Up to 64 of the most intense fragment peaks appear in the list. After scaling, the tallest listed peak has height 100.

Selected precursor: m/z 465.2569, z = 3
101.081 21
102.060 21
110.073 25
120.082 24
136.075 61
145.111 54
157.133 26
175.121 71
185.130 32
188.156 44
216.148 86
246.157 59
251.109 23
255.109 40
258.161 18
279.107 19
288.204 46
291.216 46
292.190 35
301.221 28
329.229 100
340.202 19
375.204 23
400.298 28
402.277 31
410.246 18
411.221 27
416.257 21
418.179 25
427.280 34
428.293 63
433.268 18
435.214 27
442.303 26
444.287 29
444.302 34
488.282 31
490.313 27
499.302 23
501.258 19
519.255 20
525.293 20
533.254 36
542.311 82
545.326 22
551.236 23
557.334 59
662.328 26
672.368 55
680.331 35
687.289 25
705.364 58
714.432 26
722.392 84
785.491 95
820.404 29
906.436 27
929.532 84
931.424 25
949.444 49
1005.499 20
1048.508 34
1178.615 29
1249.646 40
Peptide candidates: {"(itraq4)-ALVEDYDRIR": "99%"}
Molecular formula: C58[13C]3H100N17[15N]O19
Matched intensity: 44%
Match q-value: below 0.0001
Protein: CbbBc protein (DN052_07920, A0A2W1K411)
Protein's organism: Acidithiobacillus ferrooxidans
Annotation:
136.075	Imm-Y
145.111	cleaved tag
175.121	y1
216.148	b1
288.204	y2
329.229	b2
400.298	a3
427.280	y3-NH3
428.293	b3
444.302	y3
542.311	y4-NH3
557.334	b4
672.368	b5
705.364	y5-NH3
722.392	y5
820.404	y6-NH3
949.444	y7-NH3
1048.508	y8-NH3
1178.615	y9

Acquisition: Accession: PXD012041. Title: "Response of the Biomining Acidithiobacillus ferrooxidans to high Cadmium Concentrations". The sample was sourced from Acidithiobacillus ferrooxidans ATCC 53993. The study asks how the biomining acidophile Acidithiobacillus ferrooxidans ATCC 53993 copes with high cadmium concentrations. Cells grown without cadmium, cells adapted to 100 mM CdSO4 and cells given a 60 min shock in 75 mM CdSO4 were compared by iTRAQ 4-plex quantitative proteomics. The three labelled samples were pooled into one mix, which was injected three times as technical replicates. The sample: strain: ATCC 53993; material: cells; itraq mix: control (114), adapted to 100 mM CdSO4 (115), 60 min shock in 75 mM CdSO4 (116). Enzymatic digestion was performed using trypsin. Instrument of acquisition: TripleTOF 5600.